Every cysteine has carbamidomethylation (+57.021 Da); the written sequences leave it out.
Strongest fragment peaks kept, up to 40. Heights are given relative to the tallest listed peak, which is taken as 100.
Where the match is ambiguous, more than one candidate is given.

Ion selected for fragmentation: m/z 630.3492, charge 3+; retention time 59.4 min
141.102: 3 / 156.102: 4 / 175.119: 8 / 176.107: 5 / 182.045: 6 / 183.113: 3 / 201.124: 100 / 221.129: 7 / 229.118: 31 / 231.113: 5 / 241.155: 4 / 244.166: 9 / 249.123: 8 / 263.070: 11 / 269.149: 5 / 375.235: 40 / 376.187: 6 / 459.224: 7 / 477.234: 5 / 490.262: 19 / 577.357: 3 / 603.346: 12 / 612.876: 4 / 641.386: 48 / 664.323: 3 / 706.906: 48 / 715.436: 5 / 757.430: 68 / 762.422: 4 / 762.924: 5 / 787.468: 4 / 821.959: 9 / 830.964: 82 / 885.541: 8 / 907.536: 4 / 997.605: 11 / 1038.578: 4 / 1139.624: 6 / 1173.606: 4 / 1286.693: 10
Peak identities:
y1: 175.119
a2: 201.124
internal FT-CO: 221.129
b2: 229.118
internal FT-H2O: 231.113
internal FT: 249.123
y3: 375.235
b3: 376.187
b4-H2O: 459.224
b4: 477.234
y4: 490.262
y10++: 577.357
y5: 603.346
y11++: 612.876
y12++: 641.386
y13++: 706.906
y14++: 757.430
y7: 787.468
y15-H2O++: 821.959
y15++: 830.964
y9: 997.605
b11: 1173.606
b12: 1286.693
Interpretation: DIFTMGARPIAILN[+0.9840]SLR
Estimated probability: 99%
Formula: C84H141N23O24S | Error: +0.9 ppm | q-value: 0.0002 | Residues the ladder does not order: D1-I2, P9-I10, S15-L16

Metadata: Source organism: Synechocystis sp. PCC 6803 substr. GT-I. Recorded for this sample: strain: PCC 6803 substrain GT-I; material: cells; medium: BG-11; setting: turbidostat photobioreactor, artificial day-night light regime, 7% CO2. The proteins had been digested by trypsin. Precursors were fragmented using HCD; instrument: Q Exactive HF.